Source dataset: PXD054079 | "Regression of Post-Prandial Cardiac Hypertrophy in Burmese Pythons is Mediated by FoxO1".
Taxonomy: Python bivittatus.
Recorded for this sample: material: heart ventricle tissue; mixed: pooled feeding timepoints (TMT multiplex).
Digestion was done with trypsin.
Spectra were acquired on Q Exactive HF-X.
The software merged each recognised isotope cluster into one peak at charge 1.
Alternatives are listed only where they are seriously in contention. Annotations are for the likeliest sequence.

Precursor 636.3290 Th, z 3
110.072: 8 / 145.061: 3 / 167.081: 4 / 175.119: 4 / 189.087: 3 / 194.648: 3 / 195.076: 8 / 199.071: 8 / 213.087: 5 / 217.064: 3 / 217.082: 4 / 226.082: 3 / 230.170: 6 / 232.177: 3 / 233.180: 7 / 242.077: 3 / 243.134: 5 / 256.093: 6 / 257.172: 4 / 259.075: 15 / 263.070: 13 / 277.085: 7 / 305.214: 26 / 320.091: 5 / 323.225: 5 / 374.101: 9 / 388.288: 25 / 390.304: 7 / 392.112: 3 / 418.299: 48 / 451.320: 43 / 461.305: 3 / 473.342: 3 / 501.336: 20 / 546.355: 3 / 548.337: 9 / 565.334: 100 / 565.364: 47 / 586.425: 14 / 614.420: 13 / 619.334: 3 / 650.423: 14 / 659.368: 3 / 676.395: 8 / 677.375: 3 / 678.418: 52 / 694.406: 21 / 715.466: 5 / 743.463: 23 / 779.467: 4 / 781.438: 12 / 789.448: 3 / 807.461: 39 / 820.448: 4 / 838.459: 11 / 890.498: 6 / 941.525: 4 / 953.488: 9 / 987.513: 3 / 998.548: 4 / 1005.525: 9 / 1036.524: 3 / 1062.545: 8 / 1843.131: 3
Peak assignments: internal GS = 145.06; internal SE-CO = 189.09; internal SE-H2O = 199.07; internal SE = 217.08; internal IE = 243.13; internal EM[+15.9949]-H2O = 259.08; internal M[+15.9949]D = 263.07; internal EM[+15.9949] = 277.09; cleaved tag = 305.21; internal M[+15.9949]DG = 320.09; internal EM[+15.9949]D-H2O = 374.10; a_1 = 390.30; internal EM[+15.9949]D = 392.11; b_1 = 418.30; y_1 = 451.32; b_2-CH4SO = 501.34; y_2-NH3 = 548.34; b_2 = 565.33; y_2 = 565.36; b_3-CH4SO = 614.42; a_3 = 650.42; y_3-H2O = 676.40; y_3-NH3 = 677.38; b_3 = 678.42; y_3 = 694.41; b_4-CH4SO = 743.46; a_4 = 779.47; y_4 = 781.44; b_4-H2O = 789.45; b_4 = 807.46; y_5-H2O = 820.45; y_5 = 838.46; b_5-CH4SO = 890.50; y_6 = 953.49; b_6-CH4SO = 1005.53; y_7-CH4SO = 1036.52; b_7-CH4SO = 1062.55
Top hit: [+304.2071]-LM[+15.9949]IEM[+15.9949]DGSENK[+304.2071]
Match probability: 0.99
Theoretical neutral mass: 1905.9673 Da; Cleavages seen: 10 of 10; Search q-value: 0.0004; Protein's organism: Python bivittatus; Order not shown by the fragments: none